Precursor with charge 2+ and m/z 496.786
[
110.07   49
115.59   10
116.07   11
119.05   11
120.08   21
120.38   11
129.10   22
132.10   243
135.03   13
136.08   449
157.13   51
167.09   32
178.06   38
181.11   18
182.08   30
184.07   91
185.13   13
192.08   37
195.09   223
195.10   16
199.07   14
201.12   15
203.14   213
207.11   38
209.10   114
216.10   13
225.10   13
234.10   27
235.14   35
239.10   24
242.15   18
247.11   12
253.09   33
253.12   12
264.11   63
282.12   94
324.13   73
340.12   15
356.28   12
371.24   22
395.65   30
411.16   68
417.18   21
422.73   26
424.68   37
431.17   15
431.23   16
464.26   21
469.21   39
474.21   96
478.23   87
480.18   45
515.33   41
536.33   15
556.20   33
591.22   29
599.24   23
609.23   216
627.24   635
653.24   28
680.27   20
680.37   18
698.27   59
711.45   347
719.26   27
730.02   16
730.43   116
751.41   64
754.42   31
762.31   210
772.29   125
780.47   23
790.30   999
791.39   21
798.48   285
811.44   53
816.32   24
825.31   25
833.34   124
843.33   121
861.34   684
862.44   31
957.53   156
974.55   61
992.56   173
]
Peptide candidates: {"GHSPVLRNI": "98%"}
Monoisotopic mass: 991.5563 Da; Share of listed intensity explained: 21%; Bond coverage: 4 of 8; Protein match: M-phase inducer phosphatase 2 (CDC25B, P30305); Observed mass: 991.557 Da
Peak labels: 132.10 -> y1+ | 515.33 -> y4+ | 711.45 -> y6+ | 798.48 -> y7+ | 195.09 -> b2+ | 282.12 -> b3+ | 431.23 -> b8++ | 780.47 -> y7-H2O+ | 264.11 -> b3-H2O+ | 422.73 -> b8-NH3++ | 167.09 -> a2+ | 992.56 -> precursor+ | 110.07 -> Imm-H
Probably mixed in: AHDSSEYAI, 2+, precursor 496.72. Ions: 203.14 -> y2+ | 209.10 -> b2+ | 324.13 -> b3+ | 411.16 -> b4+ | 627.24 -> b6+ | 790.30 -> b7+ | 861.34 -> b8+

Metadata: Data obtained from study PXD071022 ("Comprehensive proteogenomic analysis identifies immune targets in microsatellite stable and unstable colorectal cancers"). organism=Homo sapiens. The sample: material: primary tumor tissue (colon); clinical group: colorectal adenocarcinoma; extract: HLA class I peptides (W6/32 immunoprecipitation). Protease treatment was omitted before the peptides were measured. Acquisition instrument: Orbitrap Ascend.